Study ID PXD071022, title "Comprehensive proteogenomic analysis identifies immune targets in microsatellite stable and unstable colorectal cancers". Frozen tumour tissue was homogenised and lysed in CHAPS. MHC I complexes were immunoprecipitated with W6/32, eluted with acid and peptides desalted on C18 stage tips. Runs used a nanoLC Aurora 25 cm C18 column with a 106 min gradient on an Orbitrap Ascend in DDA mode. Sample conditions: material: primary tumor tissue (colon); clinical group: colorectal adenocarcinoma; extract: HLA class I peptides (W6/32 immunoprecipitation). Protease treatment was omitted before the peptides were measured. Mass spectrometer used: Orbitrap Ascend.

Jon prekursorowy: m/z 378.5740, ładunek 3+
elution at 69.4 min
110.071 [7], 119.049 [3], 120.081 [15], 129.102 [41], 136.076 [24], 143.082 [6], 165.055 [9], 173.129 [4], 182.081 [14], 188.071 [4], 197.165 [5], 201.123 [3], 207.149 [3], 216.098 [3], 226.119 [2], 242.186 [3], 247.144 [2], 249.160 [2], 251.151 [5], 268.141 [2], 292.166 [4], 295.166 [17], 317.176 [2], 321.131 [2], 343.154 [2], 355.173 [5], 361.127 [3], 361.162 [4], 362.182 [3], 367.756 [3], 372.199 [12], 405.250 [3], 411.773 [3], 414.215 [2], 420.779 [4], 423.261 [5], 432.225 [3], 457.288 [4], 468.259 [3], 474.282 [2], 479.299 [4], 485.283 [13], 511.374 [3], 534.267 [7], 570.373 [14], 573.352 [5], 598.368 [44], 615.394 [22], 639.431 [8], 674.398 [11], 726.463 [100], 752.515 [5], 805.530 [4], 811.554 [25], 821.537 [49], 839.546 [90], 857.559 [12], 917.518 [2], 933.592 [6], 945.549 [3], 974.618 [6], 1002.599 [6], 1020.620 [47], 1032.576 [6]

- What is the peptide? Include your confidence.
  ISQRLLKLY [0.99]

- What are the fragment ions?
  182.081  y1
295.166  y2
423.261  y3
805.530  y6
933.592  y7
1020.620  y8
201.123  b2
485.283  b4
598.368  b5
839.546  b7
405.250  y3-H2O
468.259  b4-NH3
821.537  b7-H2O
173.129  a2
457.288  a4
570.373  a5
811.554  a7
216.098  SQ internal
242.186  LK internal
372.199  SQR internal
511.374  RLLK internal
136.076  Y immonium
Probable second peptide in the scan: SMDKTVRLW (3+), giving y3 474.282, y4 573.352, y5 674.398, y7 917.518